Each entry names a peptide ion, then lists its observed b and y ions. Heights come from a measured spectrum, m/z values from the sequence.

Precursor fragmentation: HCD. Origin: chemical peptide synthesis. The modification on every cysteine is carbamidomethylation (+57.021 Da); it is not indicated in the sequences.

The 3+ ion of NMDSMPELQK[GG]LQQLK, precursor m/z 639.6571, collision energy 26
147.1128: 0.090 [y1]
246.0907: 0.150 [b2]
260.1969: 0.060 [y2]
361.1176: 0.040 [b3]
388.2554: 0.040 [y3]
436.2716: 0.030 [y6(2+)]
448.1497: 0.020 [b4]
516.3140: 0.090 [y4]
556.8430: 0.040 [y8(2+)]
579.1901: 0.030 [b5]
629.3981: 0.100 [y5]
669.8906: 1.000 [y10(2+)]
735.4109: 0.190 [y11(2+)]
778.9269: 0.190 [y12(2+)]
836.4404: 0.630 [y13(2+)]
871.5359: 0.070 [y6]
901.9606: 0.080 [y14(2+)]
999.5945: 0.070 [y7]
1338.7739: 0.070 [y10]

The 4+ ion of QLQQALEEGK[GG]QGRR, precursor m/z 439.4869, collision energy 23
242.1499: 0.020 [b2]
358.5197: 0.020 [y8(3+)]
370.2085: 0.020 [b3]
396.2144: 0.080 [y9(3+)]
408.2334: 0.150 [y6(2+)]
419.8935: 0.040 [y10(3+)]
462.5797: 0.020 [y11(3+)]
472.7547: 0.320 [y7(2+)]
498.2671: 0.120 [b4]
505.2658: 0.030 [y12(3+)]
537.2759: 1.000 [y8(2+)]
569.3042: 0.210 [b5]
593.8180: 0.450 [y9(2+)]
620.3200: 0.010 [b10(2+)]
629.3365: 0.100 [y10(2+)]
682.3882: 0.030 [b6]
693.3658: 0.030 [y11(2+)]

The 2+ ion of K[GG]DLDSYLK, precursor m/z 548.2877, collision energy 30
147.1128: 0.720 [y1]
260.1969: 0.360 [y2]
358.1721: 0.200 [b2]
423.2602: 0.120 [y3]
471.2562: 0.130 [b3]
510.2922: 0.410 [y4]
586.2831: 0.120 [b4]
625.3192: 0.400 [y5]
673.3151: 0.100 [b5]
738.4033: 0.920 [y6]
836.3785: 0.320 [b6]
853.4302: 1.000 [y7]
949.4625: 0.240 [b7]

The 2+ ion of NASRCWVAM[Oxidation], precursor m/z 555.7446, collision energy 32
166.0532: 1.000 [y1]
186.0873: 0.080 [b2]
237.0903: 0.710 [y2]
336.1588: 0.030 [y3]
388.1689: 0.020 [b6(2+)]
429.2205: 0.060 [b4]
437.7031: 0.020 [b7(2+)]
589.2511: 0.100 [b5]
775.3304: 0.330 [b6]
838.3698: 0.020 [y6]
874.3988: 0.510 [b7]
925.4019: 0.150 [y7]
945.4360: 0.310 [b8]
996.4390: 0.030 [y8]

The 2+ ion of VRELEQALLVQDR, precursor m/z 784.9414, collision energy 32
175.1190: 1.000 [y1]
256.1768: 0.160 [b2]
385.2194: 0.110 [b3]
413.7245: 0.090 [b7(2+)]
418.2045: 0.140 [y3]
517.2729: 0.170 [y4]
576.3428: 0.030 [b10(2+)]
627.3461: 0.290 [b5]
630.3569: 0.180 [y5]
743.4410: 0.150 [y6]
755.4046: 0.140 [b6]
814.4781: 0.210 [y7]
826.4418: 0.200 [b7]
939.5258: 0.280 [b8]
942.5367: 0.460 [y8]
1052.6099: 0.340 [b9]
1071.5793: 0.200 [y9]
1151.6783: 0.310 [b10]
1184.6633: 0.190 [y10]
1279.7368: 0.100 [b11]
1313.7059: 0.340 [y11]
1394.7638: 0.740 [b12]

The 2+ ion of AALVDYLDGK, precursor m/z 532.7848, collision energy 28
143.0815: 0.230 [b2]
204.1343: 0.120 [y2]
256.1656: 0.430 [b3]
319.1612: 0.110 [y3]
355.2340: 0.060 [b4]
405.2056: 0.020 [y7(2+)]
432.2453: 0.080 [y4]
461.7477: 0.120 [y8(2+)]
470.2609: 0.010 [b5]
595.3086: 0.180 [y5]
633.3243: 0.010 [b6]
710.3356: 1.000 [y6]
809.4039: 0.820 [y7]
922.4880: 0.410 [y8]
993.5251: 0.050 [y9]

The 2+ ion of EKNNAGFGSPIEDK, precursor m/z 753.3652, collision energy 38
147.1128: 0.280 [y1]
258.1448: 0.120 [b2]
262.1397: 0.520 [y2]
372.1878: 0.170 [b3]
391.1823: 0.400 [y3]
486.2307: 0.030 [b4]
557.2678: 0.040 [b5]
601.3192: 1.000 [y5]
688.3512: 0.200 [y6]
688.8439: 0.020 [y13(2+)]
745.3727: 0.370 [y7]
761.3577: 0.020 [b7]
892.4411: 0.130 [y8]
905.4112: 0.040 [b9]
949.4625: 0.430 [y9]
1020.4996: 0.160 [y10]
1134.5426: 0.080 [y11]
1248.5854: 0.090 [y12]

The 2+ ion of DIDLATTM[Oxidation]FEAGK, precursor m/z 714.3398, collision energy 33
147.1128: 0.090 [y1]
204.1343: 0.120 [y2]
229.1183: 0.610 [b2]
275.1714: 0.180 [y3]
344.1452: 1.000 [b3]
404.2140: 0.140 [y4]
457.2293: 0.080 [b4]
528.2664: 0.050 [b5]
551.2824: 0.190 [y5]
698.3178: 0.110 [y6]
799.3655: 0.140 [y7]
900.4131: 0.300 [y8]
971.4503: 0.300 [y9]
1084.5343: 0.070 [y10]
1199.5613: 0.110 [y11]

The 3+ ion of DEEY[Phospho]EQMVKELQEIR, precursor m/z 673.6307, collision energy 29
175.1190: 0.130 [y1]
245.0768: 0.770 [b2]
288.2030: 0.340 [y2]
417.2456: 0.150 [y3]
458.2665: 0.290 [y7(2+)]
507.8008: 0.170 [y8(2+)]
545.3042: 0.280 [y4]
573.3210: 0.310 [y9(2+)]
637.3503: 0.140 [y10(2+)]
658.3882: 0.330 [y5]
701.8716: 0.470 [y11(2+)]
787.4308: 0.510 [y6]
823.3864: 1.000 [y12(2+)]
887.9077: 0.960 [y13(2+)]
915.5258: 0.560 [y7]
1014.5942: 0.170 [y8]
1145.6348: 0.130 [y9]

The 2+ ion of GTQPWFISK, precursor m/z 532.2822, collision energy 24
147.1128: 0.030 [y1]
159.0764: 0.070 [b2]
234.1448: 0.100 [y2]
287.1350: 0.060 [b3]
347.2289: 0.050 [y3]
389.2183: 0.030 [y6(2+)]
453.2476: 0.090 [y7(2+)]
494.2973: 0.060 [y4]
680.3766: 0.040 [y5]
777.4294: 1.000 [y6]
830.4196: 0.020 [b7]
905.4880: 0.090 [y7]